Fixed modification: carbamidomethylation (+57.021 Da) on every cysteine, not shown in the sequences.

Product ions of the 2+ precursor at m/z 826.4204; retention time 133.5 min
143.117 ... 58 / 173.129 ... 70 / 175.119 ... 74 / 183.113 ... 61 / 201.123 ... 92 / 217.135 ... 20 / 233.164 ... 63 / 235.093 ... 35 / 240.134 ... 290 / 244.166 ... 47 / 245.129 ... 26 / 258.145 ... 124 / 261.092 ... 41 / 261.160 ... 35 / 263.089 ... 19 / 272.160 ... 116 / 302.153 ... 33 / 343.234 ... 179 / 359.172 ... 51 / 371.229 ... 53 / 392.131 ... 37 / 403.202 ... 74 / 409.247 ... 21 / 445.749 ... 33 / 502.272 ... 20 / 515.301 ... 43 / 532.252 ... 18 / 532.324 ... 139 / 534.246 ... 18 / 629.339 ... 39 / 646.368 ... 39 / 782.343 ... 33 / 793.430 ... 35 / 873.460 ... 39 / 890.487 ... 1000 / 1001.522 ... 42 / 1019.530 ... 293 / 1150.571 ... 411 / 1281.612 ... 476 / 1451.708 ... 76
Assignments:
y1+ +R	175.12
y4+ +PFL	532.32
y5+ +N	646.37
y6+ +F	793.43
y7+ +P	890.49
y7++	445.75
y8+ +E	1019.53
y9+ +M	1150.57
y10+ +M	1281.61
y12+ +GI	1451.71
b2+ +VT	201.12
b3+ +G	258.15
b4+ +I	371.23
b5+ +M	502.27
y4-NH3+	515.30
y5-NH3+	629.34
y7-NH3+	873.46
y8-H2O+	1001.52
b2-H2O+	183.11
b3-H2O+	240.13
a2+	173.13
a4+	343.23
int. PF-CO	217.14
int. FL-CO	233.16
int. MM-CO	235.09
int. PF	245.13
int. ME	261.09
int. FL	261.16
int. MM	263.09
int. TGI	272.16
int. GIM	302.15
int. PFN	359.17
int. MME	392.13
int. TGIM	403.20
Candidate: VTGIMMEPFNPFLR (99%)
PTMs: none
Molecular formula: C76H118N18O19S2
Theoretical neutral mass: 1650.8262 Da
Precursor error: +0.0 ppm
Matched intensity: 96%
Bond coverage: 10 of 13
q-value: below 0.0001
Protein's organism: Bdellovibrio bacteriovorus
Observed mass: 1650.826 Da

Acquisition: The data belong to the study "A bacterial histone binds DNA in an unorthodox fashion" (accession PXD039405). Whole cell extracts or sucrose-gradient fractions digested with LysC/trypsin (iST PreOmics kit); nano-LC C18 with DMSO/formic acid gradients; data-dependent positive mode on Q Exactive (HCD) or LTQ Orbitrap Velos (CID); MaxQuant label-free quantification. Experimental condition: organism: Bdellovibrio bacteriovorus; material: cells; extract: whole cell extract; method: Q Exactive, HCD, 120 min gradient. Protease for the digest: trypsin. Fragmentation technique: HCD.